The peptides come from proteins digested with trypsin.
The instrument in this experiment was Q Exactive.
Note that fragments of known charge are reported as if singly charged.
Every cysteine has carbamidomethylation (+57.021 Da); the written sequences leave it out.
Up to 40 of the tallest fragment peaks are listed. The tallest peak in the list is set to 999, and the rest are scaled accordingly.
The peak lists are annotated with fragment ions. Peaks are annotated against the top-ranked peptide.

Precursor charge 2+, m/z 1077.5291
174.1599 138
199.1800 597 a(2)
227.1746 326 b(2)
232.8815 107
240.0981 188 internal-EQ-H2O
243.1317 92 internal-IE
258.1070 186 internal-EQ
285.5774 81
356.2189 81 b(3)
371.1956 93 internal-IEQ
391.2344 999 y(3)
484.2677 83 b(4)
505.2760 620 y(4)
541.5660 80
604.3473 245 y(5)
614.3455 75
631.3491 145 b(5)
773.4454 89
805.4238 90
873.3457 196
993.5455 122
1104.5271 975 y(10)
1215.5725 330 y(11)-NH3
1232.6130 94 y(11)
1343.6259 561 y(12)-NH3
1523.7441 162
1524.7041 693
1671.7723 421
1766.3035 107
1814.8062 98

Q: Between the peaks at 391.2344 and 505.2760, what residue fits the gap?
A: The match is asparagine (N): gap 114.0416, residue mass 114.0429.

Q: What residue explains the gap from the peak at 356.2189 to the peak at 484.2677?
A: gap=128.0488; residue=glutamine (Q); residue mass=128.0586

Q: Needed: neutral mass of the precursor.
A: 2153.044 Da [(m/z − 1.00728) × 2].

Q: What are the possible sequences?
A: LIEQFYQQGDQAEVNPFK
Confidence: 99%
Alternatives: n/a

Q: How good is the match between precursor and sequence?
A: The mass error is +0.3 ppm, as the calculated m/z is 1077.5287.

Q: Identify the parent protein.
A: Vitellogenin-3 (vit-3, Q9N4J2), residues 305 to 322.

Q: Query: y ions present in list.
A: y3, y4, y5, y10 and y11.